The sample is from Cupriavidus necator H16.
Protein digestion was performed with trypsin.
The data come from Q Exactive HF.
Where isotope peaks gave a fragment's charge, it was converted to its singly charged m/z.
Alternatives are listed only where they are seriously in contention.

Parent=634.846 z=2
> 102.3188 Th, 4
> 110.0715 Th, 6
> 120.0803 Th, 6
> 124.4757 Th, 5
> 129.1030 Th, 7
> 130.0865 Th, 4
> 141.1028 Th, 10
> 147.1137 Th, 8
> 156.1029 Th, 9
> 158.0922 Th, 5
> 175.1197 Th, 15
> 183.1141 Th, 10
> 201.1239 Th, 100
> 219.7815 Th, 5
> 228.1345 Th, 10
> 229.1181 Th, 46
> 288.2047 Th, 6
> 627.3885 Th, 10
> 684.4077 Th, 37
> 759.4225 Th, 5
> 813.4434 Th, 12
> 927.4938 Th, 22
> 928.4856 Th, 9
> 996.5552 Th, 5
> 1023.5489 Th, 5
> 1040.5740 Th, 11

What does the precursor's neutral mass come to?
1267.677 Da; that is (m/z − 1.00728) times 2.

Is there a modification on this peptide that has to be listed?
No reportable modification.

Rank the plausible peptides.
DILNEGPEILR 0.99

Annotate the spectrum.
{"158.0922": "y1-NH3", "175.1197": "y1", "201.1239": "a2", "228.1345": "internal-LN", "229.1181": "b2", "288.2047": "y2", "627.3885": "y5", "684.4077": "y6", "813.4434": "y7", "927.4938": "y8", "1023.5489": "y9-NH3", "1040.5740": "y9"}

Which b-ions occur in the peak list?
b2.

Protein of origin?
Ribulose bisphosphate carboxylase large chain, chromosomal (cbbL1, Q0K1E0), residues 438 to 448; it is shared, with other genes numbering 1.